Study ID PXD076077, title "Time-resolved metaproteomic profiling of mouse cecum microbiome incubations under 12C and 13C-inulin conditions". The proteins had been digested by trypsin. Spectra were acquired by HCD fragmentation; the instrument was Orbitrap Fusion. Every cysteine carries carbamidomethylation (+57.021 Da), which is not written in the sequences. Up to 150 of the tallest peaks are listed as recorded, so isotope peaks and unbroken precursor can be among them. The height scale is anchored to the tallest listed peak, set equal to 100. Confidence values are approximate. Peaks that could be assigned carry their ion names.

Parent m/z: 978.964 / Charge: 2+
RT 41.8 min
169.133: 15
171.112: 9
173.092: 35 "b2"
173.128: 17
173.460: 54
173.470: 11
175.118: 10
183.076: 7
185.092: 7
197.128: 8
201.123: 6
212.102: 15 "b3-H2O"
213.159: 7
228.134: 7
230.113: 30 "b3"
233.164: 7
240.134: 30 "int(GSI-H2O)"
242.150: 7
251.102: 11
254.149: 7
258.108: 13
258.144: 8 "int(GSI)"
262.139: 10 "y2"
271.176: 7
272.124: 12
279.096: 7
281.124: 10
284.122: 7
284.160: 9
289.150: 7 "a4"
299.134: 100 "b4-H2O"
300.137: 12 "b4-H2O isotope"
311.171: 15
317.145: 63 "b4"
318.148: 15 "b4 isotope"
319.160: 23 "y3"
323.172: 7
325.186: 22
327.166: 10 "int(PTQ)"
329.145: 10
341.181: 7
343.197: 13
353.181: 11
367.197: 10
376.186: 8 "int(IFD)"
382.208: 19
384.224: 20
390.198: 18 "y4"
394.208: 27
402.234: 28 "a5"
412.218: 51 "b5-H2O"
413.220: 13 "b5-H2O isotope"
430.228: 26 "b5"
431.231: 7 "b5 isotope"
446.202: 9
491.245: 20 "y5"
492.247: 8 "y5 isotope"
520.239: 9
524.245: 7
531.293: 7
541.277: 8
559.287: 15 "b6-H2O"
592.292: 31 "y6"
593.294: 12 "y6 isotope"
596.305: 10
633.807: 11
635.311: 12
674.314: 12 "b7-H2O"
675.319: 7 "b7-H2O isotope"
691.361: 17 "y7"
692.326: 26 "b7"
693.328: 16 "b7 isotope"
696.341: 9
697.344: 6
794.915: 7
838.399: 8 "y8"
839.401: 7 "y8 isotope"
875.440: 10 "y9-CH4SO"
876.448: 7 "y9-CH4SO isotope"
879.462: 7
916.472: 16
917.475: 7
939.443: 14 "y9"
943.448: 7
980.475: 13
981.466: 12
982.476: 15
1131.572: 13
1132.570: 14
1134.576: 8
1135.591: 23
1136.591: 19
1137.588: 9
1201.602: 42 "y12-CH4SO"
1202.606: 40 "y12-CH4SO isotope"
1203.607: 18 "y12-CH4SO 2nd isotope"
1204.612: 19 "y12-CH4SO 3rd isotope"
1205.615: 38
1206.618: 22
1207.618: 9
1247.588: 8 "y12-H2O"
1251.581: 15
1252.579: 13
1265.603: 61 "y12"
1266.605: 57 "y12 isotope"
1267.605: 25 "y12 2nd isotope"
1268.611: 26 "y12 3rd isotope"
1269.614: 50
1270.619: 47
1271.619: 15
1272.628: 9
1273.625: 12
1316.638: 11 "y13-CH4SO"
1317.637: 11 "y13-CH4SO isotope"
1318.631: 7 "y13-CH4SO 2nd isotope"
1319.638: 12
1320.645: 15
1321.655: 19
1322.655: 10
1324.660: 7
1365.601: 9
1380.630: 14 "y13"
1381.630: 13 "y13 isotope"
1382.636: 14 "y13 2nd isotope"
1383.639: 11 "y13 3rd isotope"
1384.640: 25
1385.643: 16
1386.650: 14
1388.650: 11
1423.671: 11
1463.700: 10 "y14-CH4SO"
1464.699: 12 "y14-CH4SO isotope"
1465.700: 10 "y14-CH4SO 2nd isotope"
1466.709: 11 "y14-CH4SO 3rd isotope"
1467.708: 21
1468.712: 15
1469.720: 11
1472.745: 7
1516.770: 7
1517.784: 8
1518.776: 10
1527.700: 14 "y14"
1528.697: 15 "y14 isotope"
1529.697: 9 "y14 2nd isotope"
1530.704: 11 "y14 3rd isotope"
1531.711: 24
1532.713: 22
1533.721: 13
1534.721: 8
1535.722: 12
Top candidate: TAGSIFDPTQTM(ox)VTTAGDK (confidence 99%)
Mods: oxidation on M12; Molecular formula: C82H133N21O32S; Cleavages seen: 14 of 18; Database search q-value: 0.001; Observed mass: 1955.913 Da; Residues the ladder does not order: T1-A2, P8-Q10, D18-K19